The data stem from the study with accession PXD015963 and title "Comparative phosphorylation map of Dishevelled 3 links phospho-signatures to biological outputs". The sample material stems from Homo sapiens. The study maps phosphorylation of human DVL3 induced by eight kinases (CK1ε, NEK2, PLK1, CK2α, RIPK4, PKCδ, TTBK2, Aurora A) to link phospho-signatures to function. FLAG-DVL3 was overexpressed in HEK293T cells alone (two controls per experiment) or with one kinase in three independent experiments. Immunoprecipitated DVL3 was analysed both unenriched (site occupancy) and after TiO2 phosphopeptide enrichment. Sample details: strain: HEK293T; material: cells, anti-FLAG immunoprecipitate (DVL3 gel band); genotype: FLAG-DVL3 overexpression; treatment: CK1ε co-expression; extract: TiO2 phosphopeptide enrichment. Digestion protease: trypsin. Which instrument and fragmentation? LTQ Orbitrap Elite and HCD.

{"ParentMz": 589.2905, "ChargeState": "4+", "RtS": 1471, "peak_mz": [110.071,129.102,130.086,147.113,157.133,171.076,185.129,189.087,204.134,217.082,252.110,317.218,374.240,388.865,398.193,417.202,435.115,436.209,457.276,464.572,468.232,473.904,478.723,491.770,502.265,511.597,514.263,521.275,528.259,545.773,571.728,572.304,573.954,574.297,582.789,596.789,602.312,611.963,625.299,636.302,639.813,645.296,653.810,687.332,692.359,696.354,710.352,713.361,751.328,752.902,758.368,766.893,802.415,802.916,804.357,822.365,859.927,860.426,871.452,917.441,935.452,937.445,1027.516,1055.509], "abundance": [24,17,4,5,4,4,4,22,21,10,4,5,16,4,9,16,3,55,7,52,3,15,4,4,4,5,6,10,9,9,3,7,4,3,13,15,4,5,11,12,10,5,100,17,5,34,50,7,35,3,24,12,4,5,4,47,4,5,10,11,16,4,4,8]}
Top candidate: SEKDRPENVHGGILADDM[Oxidation]GLGK
Match probability: 0.99
PTMs: oxidation on M18 | Elemental formula: C97H160N30O36S | Precursor mass error: -0.1 ppm | Bonds covered: 16 of 21 | Source protein: Helicase-like transcription factor (HLTF, Q14527) | Taxon: Homo sapiens | Order not shown by the fragments: S1-E2, K3-P6, E7-N8
Peak labels: 147.113 [y1], 204.134 [y2], 317.218 [y3], 374.240 [y4], 521.275 [y5], 636.302 [y6], 751.328 [y7], 822.365 [y8], 935.452 [y9], 468.232 [y9^2], 217.082 [b2], 713.361 [b6], 478.723 [b8^2], 1055.509 [b9], 528.259 [b9^2], 596.789 [b10^2], 398.193 [b10^3], 625.299 [b11^2], 417.202 [b11^3], 653.810 [b12^2], 436.209 [b12^3], 710.352 [b13^2], 473.904 [b13^3], 766.893 [b14^2], 511.597 [b14^3], 802.415 [b15^2], 859.927 [b16^2], 917.441 [b17^2], 611.963 [b17^3], 129.102 [y1-H2O], 130.086 [y1-NH3], 457.276 [y5-CH4SO], 572.304 [y6-CH4SO], 687.332 [y7-CH4SO], 758.368 [y8-CH4SO], 804.357 [y8-H2O], 871.452 [y9-CH4SO], 645.296 [b12-NH3^2], 189.087 [a2], 1027.516 [a9], 157.133 [internal LA-CO], 185.129 [internal LA], 252.110 [internal HGG], 435.115 [internal DDM[Oxidation]G], 110.071 [immonium H], 802.916 [b15^2 isotope], 860.426 [b16^2 isotope]